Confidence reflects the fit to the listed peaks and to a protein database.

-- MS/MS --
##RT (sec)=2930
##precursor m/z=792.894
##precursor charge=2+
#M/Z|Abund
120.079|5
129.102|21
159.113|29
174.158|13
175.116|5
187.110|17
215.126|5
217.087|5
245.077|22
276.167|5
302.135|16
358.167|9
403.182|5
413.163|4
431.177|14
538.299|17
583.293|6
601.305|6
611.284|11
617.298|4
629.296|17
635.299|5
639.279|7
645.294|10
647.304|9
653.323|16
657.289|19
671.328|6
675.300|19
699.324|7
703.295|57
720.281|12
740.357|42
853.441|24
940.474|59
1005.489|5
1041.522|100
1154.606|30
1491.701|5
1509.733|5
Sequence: SVDELTSLSDYVTR
Assignment confidence: 0.99
Molecular formula: C67H109N17O27; Theoretical neutral mass: 1583.7679 Da; Matched intensity: 60%; Bond coverage: 11 of 13
Interpreted peaks:
* 175.116 = y1
* 276.167 = y2
* 538.299 = y4
* 653.323 = y5
* 740.357 = y6
* 853.441 = y7
* 940.474 = y8
* 1041.522 = y9
* 1154.606 = y10
* 187.110 = b2
* 302.135 = b3
* 431.177 = b4
* 413.163 = b4-H2O
* 159.113 = a2
* 403.182 = a4
* 245.077 = internal DE

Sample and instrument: The proteins underwent trypsin digestion.